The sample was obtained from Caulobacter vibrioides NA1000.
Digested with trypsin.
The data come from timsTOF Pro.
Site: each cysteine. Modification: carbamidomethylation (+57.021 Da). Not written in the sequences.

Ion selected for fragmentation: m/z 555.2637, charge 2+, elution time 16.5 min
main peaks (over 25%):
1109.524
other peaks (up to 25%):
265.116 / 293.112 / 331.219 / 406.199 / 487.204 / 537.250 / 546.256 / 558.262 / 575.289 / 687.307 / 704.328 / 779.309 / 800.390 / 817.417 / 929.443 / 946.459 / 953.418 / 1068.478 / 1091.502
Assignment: YELEEDRR
Reliability: 99%
Modified residues: none; Molecular formula: C46H72N14O18; Calculated monoisotopic mass: 1108.5149 Da; Mass error: -1.8 ppm; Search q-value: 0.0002; Taxon: Caulobacter vibrioides; Neutral mass: 1108.513 Da; Specificity: one end was not made by the enzyme
Peak labels:
a2 265.116
b2 293.112
y2 331.219
b3 406.199
int. LEED 487.204
p-H2O++ 546.256
y4-NH3 558.262
y4 575.289
y5-NH3 687.307
y5 704.328
b6 779.309
y6-NH3 800.390
y6 817.417
y7-NH3 929.443
y7 946.459
p 1109.524